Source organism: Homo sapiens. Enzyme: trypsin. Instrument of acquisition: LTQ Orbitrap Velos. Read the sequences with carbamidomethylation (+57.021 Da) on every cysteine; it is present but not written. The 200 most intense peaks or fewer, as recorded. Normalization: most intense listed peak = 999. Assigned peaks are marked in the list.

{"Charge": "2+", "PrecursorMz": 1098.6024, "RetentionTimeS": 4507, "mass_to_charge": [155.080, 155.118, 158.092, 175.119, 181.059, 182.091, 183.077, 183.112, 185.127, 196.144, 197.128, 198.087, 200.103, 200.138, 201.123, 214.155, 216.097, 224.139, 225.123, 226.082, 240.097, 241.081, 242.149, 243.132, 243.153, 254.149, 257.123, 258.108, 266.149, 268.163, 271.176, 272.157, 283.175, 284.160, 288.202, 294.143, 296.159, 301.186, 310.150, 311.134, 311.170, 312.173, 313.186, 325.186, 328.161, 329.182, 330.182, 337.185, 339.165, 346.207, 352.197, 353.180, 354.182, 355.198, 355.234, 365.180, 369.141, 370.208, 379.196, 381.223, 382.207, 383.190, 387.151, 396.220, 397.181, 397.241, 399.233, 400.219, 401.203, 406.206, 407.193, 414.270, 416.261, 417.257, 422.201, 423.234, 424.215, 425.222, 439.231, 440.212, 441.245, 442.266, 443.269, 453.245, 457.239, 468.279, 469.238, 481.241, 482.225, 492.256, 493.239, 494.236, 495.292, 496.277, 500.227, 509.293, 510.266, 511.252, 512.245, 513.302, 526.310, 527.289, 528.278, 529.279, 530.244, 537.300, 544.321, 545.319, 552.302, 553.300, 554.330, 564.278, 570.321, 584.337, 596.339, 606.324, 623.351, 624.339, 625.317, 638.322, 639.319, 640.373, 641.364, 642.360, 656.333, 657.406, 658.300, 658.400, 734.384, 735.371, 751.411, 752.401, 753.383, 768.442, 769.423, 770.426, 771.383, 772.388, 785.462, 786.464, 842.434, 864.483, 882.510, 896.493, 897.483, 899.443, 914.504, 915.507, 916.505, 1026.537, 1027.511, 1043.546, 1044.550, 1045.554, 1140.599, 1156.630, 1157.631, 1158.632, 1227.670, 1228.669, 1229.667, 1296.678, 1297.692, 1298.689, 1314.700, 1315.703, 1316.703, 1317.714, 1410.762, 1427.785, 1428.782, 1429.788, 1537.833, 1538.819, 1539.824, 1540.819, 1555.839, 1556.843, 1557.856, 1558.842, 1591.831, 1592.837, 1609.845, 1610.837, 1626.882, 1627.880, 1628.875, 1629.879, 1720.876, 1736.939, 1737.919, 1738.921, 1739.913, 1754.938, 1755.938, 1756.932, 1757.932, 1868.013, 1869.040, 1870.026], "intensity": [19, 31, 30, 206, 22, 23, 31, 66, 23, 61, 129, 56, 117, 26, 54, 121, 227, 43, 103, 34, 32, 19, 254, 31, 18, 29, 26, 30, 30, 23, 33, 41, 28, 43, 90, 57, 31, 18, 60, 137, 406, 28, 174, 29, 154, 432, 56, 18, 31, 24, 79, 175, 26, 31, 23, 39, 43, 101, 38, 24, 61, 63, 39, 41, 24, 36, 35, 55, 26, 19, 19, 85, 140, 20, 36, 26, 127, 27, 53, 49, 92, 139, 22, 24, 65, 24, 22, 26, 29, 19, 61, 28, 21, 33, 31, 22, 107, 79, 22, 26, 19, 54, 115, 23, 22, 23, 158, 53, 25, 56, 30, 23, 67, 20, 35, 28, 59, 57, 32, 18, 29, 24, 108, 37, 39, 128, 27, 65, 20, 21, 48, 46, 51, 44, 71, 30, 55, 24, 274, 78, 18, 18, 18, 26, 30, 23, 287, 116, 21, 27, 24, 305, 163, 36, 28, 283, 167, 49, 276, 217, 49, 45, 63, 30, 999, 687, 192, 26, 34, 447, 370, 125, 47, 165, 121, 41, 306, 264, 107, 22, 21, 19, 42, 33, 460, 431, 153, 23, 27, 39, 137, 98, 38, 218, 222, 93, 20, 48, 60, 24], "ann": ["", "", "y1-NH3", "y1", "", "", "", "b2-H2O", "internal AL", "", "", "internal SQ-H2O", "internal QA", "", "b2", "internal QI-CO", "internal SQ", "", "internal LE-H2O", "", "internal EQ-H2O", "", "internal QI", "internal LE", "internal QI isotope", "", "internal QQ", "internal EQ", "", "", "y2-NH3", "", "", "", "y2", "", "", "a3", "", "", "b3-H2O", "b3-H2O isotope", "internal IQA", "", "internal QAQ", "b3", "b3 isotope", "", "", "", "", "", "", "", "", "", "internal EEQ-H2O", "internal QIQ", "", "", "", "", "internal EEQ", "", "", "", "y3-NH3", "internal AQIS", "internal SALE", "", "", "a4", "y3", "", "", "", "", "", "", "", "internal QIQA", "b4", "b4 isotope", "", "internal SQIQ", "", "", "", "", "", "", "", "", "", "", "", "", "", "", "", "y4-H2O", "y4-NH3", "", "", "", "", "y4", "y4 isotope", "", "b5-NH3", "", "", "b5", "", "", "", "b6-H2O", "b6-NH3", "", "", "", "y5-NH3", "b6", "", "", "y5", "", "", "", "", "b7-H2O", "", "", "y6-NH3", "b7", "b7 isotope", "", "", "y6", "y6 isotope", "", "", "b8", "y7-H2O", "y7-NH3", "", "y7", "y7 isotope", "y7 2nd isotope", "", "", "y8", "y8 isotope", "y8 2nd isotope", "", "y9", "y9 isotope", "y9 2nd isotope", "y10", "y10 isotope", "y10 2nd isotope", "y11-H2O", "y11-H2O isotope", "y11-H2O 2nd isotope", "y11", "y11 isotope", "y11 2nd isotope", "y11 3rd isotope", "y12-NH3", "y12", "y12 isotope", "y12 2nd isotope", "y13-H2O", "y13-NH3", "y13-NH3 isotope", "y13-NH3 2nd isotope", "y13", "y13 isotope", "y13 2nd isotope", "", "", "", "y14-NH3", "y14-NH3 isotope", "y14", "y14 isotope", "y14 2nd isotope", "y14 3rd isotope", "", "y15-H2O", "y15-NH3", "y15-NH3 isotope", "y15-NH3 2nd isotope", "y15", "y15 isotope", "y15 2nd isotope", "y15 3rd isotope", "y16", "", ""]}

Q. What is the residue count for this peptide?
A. Peptide length = 19 residues.

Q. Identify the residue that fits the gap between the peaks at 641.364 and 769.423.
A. Gap of 128.059 observed, consistent with residue mass 128.059 for glutamine (Q).

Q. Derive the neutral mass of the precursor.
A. Subtract 1.00728 from the m/z and multiply the result by 2: 2195.190 Da.

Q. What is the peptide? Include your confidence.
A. LSQIQAQISALEEQLQQIR
Confidence: 99%

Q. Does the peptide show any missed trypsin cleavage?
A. Zero.